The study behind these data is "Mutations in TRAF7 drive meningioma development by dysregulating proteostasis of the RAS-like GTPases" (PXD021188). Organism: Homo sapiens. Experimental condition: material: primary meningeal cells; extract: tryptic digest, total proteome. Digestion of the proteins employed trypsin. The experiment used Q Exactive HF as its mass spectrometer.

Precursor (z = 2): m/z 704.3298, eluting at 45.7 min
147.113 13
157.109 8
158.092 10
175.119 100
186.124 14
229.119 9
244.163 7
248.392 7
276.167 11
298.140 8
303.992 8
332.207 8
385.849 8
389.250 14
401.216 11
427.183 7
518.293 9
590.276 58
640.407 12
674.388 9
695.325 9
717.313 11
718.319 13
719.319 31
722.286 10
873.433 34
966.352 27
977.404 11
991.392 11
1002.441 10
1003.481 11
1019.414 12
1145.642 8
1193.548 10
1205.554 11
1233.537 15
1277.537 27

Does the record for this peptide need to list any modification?
Yes, the peptide is modified: carbamidomethylation on C3.

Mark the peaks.
175.119 -> y1 | 276.167 -> y2 | 389.250 -> y3 | 518.293 -> y4 | 674.388 -> y5 | 590.276 -> y9²⁺ | 229.119 -> b2 | 1019.414 -> b8 | 1233.537 -> b10 | 157.109 -> y1-H2O | 158.092 -> y1-NH3 | 873.433 -> y7-NH3 | 1277.537 -> y10-NH3 | 1205.554 -> a10 | 695.325 -> precursor-H2O²⁺

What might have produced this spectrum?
{"LDC[Carbamidomethyl]ETDREITR": "99%"}

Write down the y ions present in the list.
y1, y2, y3, y4, y5 and y9.

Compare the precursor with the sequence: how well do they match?
By calculation the m/z is 704.3303, which means an error of -0.7 ppm.

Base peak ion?
m/z 175.119, ion y1, the last residue (R), charge 1+.

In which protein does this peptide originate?
Ras-related protein Rab-12 (RAB12, Q6IQ22), residues 157 to 167.